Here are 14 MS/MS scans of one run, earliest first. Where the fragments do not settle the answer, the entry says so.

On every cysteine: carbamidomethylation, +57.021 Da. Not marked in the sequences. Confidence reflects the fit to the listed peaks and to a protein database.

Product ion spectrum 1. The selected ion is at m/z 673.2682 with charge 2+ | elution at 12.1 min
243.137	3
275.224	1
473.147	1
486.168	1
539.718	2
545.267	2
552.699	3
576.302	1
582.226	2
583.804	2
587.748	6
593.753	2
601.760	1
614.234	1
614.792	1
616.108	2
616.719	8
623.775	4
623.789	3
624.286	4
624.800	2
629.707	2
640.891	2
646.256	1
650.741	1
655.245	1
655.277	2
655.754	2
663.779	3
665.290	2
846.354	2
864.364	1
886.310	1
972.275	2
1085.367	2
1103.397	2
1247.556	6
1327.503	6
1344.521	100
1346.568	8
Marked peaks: 1103.397 (y7) | 616.719 (y8(2+) +E) | 243.137 (b2 +LE) | 486.168 (b3 +Y[Phospho]) | 972.275 (b6 +Y[Phospho]EN) | 1085.367 (y7-H2O) | 624.286 (precursor-H3PO4(2+))
What it could be:
1) LEY[Phospho]Y[Phospho]ENARK (0.90)
Theoretical neutral mass: 1344.5152 Da | Mass error: +4.9 ppm | Organism: Homo sapiens

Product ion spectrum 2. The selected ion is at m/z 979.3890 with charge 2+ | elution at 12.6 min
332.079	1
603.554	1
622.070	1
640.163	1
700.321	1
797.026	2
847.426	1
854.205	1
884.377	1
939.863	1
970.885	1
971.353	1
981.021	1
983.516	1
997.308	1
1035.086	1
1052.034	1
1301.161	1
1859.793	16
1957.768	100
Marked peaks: 847.426 (y6) | 997.308 (b7) | 970.885 (precursor-NH3(2+)) | 1957.768 (precursor)
What it could be:
1) T[Phospho]LFS[Phospho]ECVNQCDIRR (0.60)
2) something else (0.40)

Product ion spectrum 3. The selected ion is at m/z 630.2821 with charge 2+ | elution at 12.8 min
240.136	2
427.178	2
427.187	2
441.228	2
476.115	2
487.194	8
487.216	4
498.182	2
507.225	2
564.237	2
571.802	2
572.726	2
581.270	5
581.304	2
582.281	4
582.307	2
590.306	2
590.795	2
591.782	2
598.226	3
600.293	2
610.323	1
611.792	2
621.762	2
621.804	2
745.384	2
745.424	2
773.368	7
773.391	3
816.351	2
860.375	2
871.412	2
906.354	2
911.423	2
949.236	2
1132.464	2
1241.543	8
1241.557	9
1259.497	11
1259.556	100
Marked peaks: 487.194 (y3 +PY[Phospho]K) | 816.351 (y6 +TVE) | 773.368 (b7) | 598.226 (y4-H2O) | 240.136 (b2-H2O) | 427.187 (b4-NH3) | 581.304 (precursor-H3PO4(2+)) | 621.762 (precursor-NH3(2+)) | 1259.556 (precursor)
What it could be:
1) KEGETVEPY[Phospho]K (0.60)
2) something else (0.40)

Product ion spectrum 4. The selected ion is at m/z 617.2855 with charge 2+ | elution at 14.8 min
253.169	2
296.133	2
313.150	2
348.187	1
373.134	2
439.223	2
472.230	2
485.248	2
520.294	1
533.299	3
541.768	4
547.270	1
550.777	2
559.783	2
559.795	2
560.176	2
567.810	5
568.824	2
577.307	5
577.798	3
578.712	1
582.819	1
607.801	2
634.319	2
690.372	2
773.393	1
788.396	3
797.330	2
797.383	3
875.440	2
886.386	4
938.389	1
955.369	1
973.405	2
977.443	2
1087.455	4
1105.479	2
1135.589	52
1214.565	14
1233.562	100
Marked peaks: 348.187 (y3 +SNK) | 634.319 (y6 +NTA) | 797.383 (y7 +Y) | 886.386 (b7) | 973.405 (b8 +S) | 1087.455 (b9 +N) | 253.169 (b2-NH3) | 797.330 (b6-H2O) | 788.396 (b7-H3PO4) | 875.440 (b8-H3PO4) | 1233.562 (precursor)
What it could be:
1) RLS[Phospho]YNTASNK (0.80)
2) RLSYNT[Phospho]ASNK (0.10)
Organism: Homo sapiens

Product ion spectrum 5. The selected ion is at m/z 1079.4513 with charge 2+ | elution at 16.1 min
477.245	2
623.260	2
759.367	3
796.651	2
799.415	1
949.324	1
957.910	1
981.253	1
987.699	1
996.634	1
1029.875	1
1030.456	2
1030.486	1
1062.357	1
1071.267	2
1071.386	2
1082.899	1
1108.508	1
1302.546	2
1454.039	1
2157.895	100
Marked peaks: 477.245 (y4) | 759.367 (y7 +PAN) | 1030.456 (precursor-H3PO4(2+)) | 2157.895 (precursor)
What it could be:
1) S[Phospho]PPREGSQGELT[Phospho]PANSQSR (0.40)
2) S[Phospho]PPREGS[Phospho]QGELTPANSQSR (0.15)
3) SPPREGS[Phospho]QGELT[Phospho]PANSQSR (0.05)
4) something else (0.40)

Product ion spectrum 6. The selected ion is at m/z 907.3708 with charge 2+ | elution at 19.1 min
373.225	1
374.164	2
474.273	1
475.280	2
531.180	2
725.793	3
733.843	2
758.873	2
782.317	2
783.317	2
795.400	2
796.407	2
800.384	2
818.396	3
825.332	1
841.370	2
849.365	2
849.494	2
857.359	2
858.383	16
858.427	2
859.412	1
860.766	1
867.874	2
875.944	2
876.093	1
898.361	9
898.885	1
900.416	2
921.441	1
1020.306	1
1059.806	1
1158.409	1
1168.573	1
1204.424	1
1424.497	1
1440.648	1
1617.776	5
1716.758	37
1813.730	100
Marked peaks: 373.225 (y3 +PTR) | 474.273 (y4 +T) | 795.400 (y7 +PSH) | 725.793 (y12(2+)) | 782.317 (y13(2+) +I) | 531.180 (b4) | 858.383 (precursor-H3PO4(2+)) | 898.361 (precursor-H2O(2+)) | 1813.730 (precursor)
What it could be:
1) SYIS[Phospho]PHSS[Phospho]PSHTPTR (0.30)
2) SYIS[Phospho]PHS[Phospho]SPSHTPTR (0.15)
3) SYIS[Phospho]PHSSPS[Phospho]HTPTR (0.15)
4) something else (0.40)

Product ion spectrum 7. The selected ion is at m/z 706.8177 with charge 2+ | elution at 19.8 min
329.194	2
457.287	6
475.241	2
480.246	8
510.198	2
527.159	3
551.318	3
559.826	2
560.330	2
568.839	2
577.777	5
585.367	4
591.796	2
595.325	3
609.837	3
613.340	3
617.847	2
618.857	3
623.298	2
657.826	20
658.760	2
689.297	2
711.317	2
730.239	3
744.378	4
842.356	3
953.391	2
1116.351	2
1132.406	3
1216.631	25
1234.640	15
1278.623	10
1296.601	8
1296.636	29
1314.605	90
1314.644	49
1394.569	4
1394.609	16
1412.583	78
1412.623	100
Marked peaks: 457.287 (y4) | 711.317 (y6 +SS[Phospho]) | 842.356 (y7 +M) | 577.777 (y10(2+) +ALQ) | 613.340 (y6-H3PO4) | 744.378 (y7-H3PO4) | 953.391 (y8-NH3) | 657.826 (precursor-H3PO4(2+)) | 1412.623 (precursor)
What it could be:
1) EEALQMSS[Phospho]PGRK (0.55)
2) EEALQMS[Phospho]SPGRK (0.35)
Organism: Homo sapiens

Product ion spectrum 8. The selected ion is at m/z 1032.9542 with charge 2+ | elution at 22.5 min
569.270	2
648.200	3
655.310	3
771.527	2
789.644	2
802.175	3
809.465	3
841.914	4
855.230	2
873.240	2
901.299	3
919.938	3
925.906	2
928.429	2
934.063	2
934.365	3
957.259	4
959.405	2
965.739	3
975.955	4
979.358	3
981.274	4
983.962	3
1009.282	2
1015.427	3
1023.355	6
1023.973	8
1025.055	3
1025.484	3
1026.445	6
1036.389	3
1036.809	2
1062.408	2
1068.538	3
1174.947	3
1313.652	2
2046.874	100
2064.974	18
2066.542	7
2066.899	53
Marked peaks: 809.465 (y7) | 1068.538 (y10 +SGD) | 1313.652 (y13 +SGT) | 841.914 (y18(2+)) | 919.938 (y20-H3PO4(2+)) | 648.200 (b7-NH3) | 979.358 (b11-H2O) | 983.962 (precursor-H3PO4(2+))
What it could be:
1) QSS[Phospho]GPGASSGTSGDHGELVVR (0.55)
2) QS[Phospho]SGPGASSGTSGDHGELVVR (0.30)
Organism: Homo sapiens

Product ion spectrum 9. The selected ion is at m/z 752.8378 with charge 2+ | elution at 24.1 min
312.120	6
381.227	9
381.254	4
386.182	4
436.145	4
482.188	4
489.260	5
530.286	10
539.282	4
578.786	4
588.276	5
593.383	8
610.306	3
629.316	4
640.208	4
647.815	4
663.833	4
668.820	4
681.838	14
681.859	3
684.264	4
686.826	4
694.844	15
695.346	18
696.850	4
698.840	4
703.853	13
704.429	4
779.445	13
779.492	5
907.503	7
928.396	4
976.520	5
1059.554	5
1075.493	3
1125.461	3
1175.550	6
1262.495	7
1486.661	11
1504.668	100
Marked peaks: 381.227 (y3 +HPK) | 593.383 (y5 +LV) | 779.445 (y7 +GE) | 907.503 (y8 +Q) | 1175.550 (y10 +TS[Phospho]) | 588.276 (y10(2+)) | 976.520 (y9-H3PO4) | 312.120 (b3-H2O) | 703.853 (precursor-H3PO4(2+)) | 1504.668 (precursor)
What it could be:
1) [Acetyl]-ATDTS[Phospho]QGELVHPK (0.75)
2) [Acetyl]-ATDT[Phospho]SQGELVHPK (0.20)
Organism: Homo sapiens

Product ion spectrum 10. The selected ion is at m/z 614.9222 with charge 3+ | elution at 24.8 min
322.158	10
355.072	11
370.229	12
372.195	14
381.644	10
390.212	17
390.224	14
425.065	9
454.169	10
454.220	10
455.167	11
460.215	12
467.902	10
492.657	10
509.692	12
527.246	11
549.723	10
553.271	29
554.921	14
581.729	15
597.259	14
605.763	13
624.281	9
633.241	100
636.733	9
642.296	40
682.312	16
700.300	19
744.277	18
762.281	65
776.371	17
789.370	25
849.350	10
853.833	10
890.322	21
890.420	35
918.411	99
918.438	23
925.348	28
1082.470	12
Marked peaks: 390.212 (y3 +SQR) | 633.241 (y4 +Y[Phospho]) | 762.281 (y5 +E) | 381.644 (y5(2+)) | 925.348 (y6 +Y) | 642.296 (b6) | 789.370 (b7 +F) | 918.411 (b8 +E) | 605.763 (b10(2+) +YE) | 372.195 (y3-H2O) | 744.277 (y5-H2O) | 454.169 (y6-H2O(2+)) | 890.420 (a8)
What it could be:
1) FAQHGTFEYEY[Phospho]SQR (0.90)
Theoretical neutral mass: 1841.7410 Da | Mass error: +2.0 ppm | Organism: Homo sapiens

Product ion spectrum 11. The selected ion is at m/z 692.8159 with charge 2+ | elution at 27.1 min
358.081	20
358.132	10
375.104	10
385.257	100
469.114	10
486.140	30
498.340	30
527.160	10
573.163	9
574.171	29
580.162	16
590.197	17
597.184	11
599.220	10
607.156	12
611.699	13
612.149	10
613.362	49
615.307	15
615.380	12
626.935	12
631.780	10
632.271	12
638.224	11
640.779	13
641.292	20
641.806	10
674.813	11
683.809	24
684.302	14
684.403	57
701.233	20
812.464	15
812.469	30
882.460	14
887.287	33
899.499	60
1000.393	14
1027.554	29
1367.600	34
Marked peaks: 385.257 (y3 +PIR) | 498.340 (y4 +I) | 613.362 (y5 +D) | 684.403 (y6 +A) | 812.464 (y7 +Q) | 899.499 (y8 +S) | 1027.554 (y9 +Q) | 358.081 (b2 +NY[Phospho]) | 486.140 (b3 +Q) | 573.163 (b4 +S) | 701.233 (b5 +Q) | 887.287 (b7 +AD) | 1000.393 (b8 +I) | 882.460 (y8-NH3) | 469.114 (b3-NH3) | 683.809 (precursor-H2O(2+)) | 684.302 (precursor-NH3(2+))
What it could be:
1) NY[Phospho]QSQADIPIR (0.98)
Theoretical neutral mass: 1383.6184 Da | Mass error: -0.8 ppm | Organism: Homo sapiens

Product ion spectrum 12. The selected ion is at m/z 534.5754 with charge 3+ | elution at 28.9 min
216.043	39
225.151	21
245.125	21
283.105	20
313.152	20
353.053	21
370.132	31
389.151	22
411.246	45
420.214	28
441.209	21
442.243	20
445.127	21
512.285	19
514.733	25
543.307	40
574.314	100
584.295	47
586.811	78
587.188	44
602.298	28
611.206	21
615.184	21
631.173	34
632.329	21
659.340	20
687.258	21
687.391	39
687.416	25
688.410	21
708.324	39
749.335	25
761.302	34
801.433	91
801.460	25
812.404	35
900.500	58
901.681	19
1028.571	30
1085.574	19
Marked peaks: 411.246 (y3 +HVR) | 574.314 (y4 +Y) | 687.391 (y5 +L) | 801.433 (y6 +N) | 900.500 (y7 +V) | 1028.571 (y9 +GA) | 1085.574 (y10 +G) | 586.811 (y11(2+) +S) | 708.324 (y12(2+) +Y[Phospho]) | 631.173 (b6) | 442.243 (y7-NH3(2+)) | 216.043 (immonium Y(ph))
What it could be:
1) DAY[Phospho]SGGAVNLYHVR (0.95)
Theoretical neutral mass: 1600.7035 Da | Mass error: +0.5 ppm | Organism: Homo sapiens

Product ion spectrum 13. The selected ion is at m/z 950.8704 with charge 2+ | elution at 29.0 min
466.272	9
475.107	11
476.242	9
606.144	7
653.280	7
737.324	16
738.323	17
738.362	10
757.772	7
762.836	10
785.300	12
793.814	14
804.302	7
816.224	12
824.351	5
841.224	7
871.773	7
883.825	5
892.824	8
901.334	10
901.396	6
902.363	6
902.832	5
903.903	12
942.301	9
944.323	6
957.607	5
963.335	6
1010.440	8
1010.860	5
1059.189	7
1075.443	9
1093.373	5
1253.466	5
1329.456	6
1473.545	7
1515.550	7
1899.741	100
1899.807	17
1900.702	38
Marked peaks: 476.242 (y4) | 737.324 (y6 +CT) | 1010.440 (y9 +AMA) | 1253.466 (y10 +Y[Phospho]) | 757.772 (y12(2+) +TC) | 1093.373 (b9) | 944.323 (b8-H2O)
What it could be:
1) SGEITCY[Phospho]AMACTETAR (0.90)
Theoretical neutral mass: 1899.7202 Da | Mass error: +3.2 ppm | Organism: Homo sapiens

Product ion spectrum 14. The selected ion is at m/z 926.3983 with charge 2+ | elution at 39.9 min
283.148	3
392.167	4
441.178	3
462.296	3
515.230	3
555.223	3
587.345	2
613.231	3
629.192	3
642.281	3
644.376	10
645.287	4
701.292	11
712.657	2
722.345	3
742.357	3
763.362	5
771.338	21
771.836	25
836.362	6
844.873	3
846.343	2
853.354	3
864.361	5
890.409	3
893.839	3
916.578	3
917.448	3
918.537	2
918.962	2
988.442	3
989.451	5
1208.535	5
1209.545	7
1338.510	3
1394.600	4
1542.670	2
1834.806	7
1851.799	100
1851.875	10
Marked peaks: 644.376 (y6) | 988.442 (y8 +TY[Phospho]) | 1208.535 (y10 +GY) | 1394.600 (y12 +GE) | 771.338 (y13(2+) +F) | 844.873 (y14(2+) +F) | 515.230 (b4) | 701.292 (b6 +EG) | 864.361 (b7 +Y) | 836.362 (y14-NH3(2+)) | 846.343 (b7-H2O) | 1851.799 (precursor) | 771.836 (y13(2+)+i) | 1209.545 (y10+i)
What it could be:
1) YFFGEGYTY[Phospho]GAQLQK (0.80)
2) YFFGEGYT[Phospho]YGAQLQK (0.20)
Organism: Homo sapiens

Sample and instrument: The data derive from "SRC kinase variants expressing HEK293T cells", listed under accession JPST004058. The origin of the sample is Homo sapiens. The sample: strain: HEK293T; material: cell lysate; extract: TiO2 phosphopeptide enrichment. Peptides were produced with trypsin as the protease.